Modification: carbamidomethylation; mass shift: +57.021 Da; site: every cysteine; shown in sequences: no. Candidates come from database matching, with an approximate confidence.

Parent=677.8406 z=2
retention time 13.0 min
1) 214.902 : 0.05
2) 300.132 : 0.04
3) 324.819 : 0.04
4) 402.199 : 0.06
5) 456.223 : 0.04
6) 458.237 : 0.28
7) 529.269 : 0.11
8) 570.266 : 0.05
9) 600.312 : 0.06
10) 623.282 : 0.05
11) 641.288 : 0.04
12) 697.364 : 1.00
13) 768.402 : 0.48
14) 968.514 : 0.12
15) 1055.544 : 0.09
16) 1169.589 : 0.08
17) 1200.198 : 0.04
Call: GQNSK(lac)APAAPADR
Confidence: 75%
Close rivals: other (confidence 25%)
Neutral mass: 1353.667 Da
Annotated peaks:
y4 458.237
y5 529.269
y6 600.312
y7 697.364
y8 768.402
y9 968.514
y10 1055.544
y11 1169.589
b3 300.132
b6-NH3 641.288
internal-NSK(lac) 402.199

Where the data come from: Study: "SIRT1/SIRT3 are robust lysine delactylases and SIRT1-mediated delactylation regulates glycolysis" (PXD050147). Taxon: Homo sapiens. The sample: strain: HepG2; material: cells; health: hepatoblastoma; genotype: SIRT1 knockout; extract: lysine lactylation peptide enrichment (pan anti-Kla). Digestion was done with trypsin. Recorded with HCD fragmentation (instrument: Q Exactive HF).